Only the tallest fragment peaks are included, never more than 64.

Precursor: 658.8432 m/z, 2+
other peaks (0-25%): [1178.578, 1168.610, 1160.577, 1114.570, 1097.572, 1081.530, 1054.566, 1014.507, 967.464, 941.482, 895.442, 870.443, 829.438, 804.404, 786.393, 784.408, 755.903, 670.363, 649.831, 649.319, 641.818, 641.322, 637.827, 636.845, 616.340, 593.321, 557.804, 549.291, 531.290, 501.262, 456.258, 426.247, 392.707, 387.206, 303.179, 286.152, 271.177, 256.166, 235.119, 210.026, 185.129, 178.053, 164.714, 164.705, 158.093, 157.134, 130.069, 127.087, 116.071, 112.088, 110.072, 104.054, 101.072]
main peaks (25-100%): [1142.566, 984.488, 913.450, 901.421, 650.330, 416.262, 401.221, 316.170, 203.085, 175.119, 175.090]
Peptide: MALAENRDLQR
Reliability: firm
Close rivals: none close
Molecular formula: C53H93N19O18S | Monoisotopic mass: 1315.6667 Da | Precursor mass error: +3.9 ppm | Share of listed intensity explained: 81% | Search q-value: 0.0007 | From protein: Outer membrane protein OprM (oprM, A0A0S4KS28) | Protein positions: 65-75 | Taxon: Candidatus Nitrospira | Neutral mass: 1315.672 Da | Order taken from the database: N6-R7
Annotated peaks:
  101.072 immonium Q
  104.054 immonium M
  112.088 immonium R-NH3
  157.134 internal-AL-CO
  158.093 y_1-NH3
  175.090 a_2
  175.119 y_1
  185.129 internal-AL
  203.085 b_2
  256.166 internal-ALA
  286.152 y_2-NH3
  303.179 y_2
  316.170 b_3
  387.206 b_4
  392.707 y_6-NH3(2+)
  401.221 y_6(2+)
  416.262 y_3
  501.262 y_8(2+)
  531.290 y_4
  549.291 y_9-NH3(2+)
  557.804 y_9(2+)
  593.321 y_10(2+)
  649.831 prec-H2O(2+)
  650.330 prec-NH3(2+)
  670.363 y_5-NH3
  784.408 y_6-NH3
  786.393 b_7
  901.421 b_8
  913.450 y_7-NH3
  984.488 y_8-NH3
  1014.507 b_9
  1097.572 y_9-NH3
  1114.570 a_10
  1142.566 b_10
  1168.610 y_10-NH3

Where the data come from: Organism: Candidatus Nitrospira inopinata. The peptides result from digestion with trypsin. Spectra from Q Exactive HF, fragmentation method HCD.